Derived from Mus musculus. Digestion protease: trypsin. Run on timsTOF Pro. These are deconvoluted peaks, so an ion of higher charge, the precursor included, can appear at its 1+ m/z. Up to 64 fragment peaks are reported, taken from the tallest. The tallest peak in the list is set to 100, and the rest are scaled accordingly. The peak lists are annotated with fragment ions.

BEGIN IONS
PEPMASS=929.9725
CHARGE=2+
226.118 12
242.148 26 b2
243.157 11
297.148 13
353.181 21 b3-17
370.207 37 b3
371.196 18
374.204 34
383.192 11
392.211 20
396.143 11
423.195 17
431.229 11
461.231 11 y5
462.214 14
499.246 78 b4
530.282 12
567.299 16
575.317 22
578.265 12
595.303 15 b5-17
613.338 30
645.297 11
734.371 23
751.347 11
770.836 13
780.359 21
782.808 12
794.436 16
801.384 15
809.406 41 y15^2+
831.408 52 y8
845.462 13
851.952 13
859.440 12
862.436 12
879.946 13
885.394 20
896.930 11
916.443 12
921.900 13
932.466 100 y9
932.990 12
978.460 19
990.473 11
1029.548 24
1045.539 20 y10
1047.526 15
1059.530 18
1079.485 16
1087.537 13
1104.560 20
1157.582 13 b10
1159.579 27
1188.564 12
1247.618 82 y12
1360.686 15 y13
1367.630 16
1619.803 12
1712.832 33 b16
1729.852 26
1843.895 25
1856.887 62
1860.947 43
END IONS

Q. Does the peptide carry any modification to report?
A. No, there is none to report.

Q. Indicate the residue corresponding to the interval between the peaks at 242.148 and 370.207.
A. For a gap of 128.059, the match is glutamine (Q), with residue mass 128.059.

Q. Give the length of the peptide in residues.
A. The peptide has 17 residues.

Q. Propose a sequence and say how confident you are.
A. LQQEISDLTEQIAEGGK (confident)

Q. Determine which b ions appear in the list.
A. b2, b3, b4, b10 and b16.

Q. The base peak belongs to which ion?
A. The identity of the m/z 932.466 peak is y9: the last 9 residues (TEQIAEGGK), charge 1+.